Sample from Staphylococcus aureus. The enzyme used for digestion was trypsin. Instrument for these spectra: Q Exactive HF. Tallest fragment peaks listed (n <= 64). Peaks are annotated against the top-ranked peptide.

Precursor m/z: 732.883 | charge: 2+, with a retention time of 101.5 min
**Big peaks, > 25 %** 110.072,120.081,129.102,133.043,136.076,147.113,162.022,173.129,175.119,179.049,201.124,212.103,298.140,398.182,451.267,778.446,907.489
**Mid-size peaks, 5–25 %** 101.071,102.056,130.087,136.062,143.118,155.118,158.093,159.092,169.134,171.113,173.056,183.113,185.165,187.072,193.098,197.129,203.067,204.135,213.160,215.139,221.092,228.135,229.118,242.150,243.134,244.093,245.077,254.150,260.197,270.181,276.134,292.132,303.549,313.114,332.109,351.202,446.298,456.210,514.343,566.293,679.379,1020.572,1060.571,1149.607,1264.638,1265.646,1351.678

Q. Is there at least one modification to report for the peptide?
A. None.

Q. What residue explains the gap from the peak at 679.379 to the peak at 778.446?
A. The gap comes to 99.067. The residue that fits is valine (V), residue mass 99.068.

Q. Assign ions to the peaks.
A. imm(E) = 102.056, imm(Y) = 136.076, y(1)-NH3 = 158.093, a(2) = 173.129, y(1) = 175.119, b(2)-H2O = 183.113, b(2) = 201.124, b(3)-H2O = 298.140, internal SDE = 332.109, y(3) = 451.267, y(4) = 566.293, y(5) = 679.379, y(6) = 778.446, y(7) = 907.489, y(8) = 1020.572, y(9) = 1149.607, y(10) = 1264.638, y(10)+i = 1265.646, y(11) = 1351.678

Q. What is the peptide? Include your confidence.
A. LSDELEVLDYIR (99%)

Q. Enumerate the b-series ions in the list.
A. b2.

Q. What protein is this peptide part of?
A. 7-cyano-7-deazaguanine synthase (queC, Q99VR1), residues 173 to 184.